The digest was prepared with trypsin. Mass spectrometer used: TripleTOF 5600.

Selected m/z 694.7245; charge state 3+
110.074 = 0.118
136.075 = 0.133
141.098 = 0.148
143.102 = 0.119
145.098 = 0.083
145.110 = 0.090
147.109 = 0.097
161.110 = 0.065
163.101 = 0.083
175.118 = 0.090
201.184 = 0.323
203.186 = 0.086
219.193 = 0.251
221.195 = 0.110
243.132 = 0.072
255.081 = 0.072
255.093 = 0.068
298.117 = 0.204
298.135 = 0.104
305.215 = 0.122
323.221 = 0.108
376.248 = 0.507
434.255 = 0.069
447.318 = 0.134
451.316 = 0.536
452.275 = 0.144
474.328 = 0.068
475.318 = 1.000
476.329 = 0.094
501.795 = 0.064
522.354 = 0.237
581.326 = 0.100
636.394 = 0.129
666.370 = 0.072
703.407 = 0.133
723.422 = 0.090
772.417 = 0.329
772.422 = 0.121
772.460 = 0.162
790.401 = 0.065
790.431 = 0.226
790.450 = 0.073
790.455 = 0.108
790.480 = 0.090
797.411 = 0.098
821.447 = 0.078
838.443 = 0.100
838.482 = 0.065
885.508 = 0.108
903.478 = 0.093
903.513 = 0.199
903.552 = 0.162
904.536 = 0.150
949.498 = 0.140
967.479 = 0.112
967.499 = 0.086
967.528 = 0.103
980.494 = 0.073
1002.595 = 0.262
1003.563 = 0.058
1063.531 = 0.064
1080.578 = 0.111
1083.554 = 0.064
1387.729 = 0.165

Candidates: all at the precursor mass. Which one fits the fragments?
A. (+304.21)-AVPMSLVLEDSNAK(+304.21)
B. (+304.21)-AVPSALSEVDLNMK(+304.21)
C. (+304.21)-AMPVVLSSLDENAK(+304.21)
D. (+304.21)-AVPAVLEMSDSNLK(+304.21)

A, i.e. (+304.21)-AVPMSLVLEDSNAK(+304.21). Count of matched b and y ions: 13 for A, 3 for B, 7 for C and 4 for D.

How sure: 99%
Peaks accounted for: b2 = 475.318; y1 = 451.316; b1 = 376.248; b7 = 1002.595; y2 = 522.354; b6 = 903.513; y6-H2O = 949.498; a2 = 447.318; b4 = 703.407; y3 = 636.394; b5-H2O = 772.422; y7 = 1080.578; b6-H2O = 885.508; y5 = 838.443; y8-H2O²⁺ = 581.326; y4 = 723.422; y6 = 967.499; y5-NH3 = 821.447; b5 = 790.450; int(LE) = 243.132; y7-NH3 = 1063.531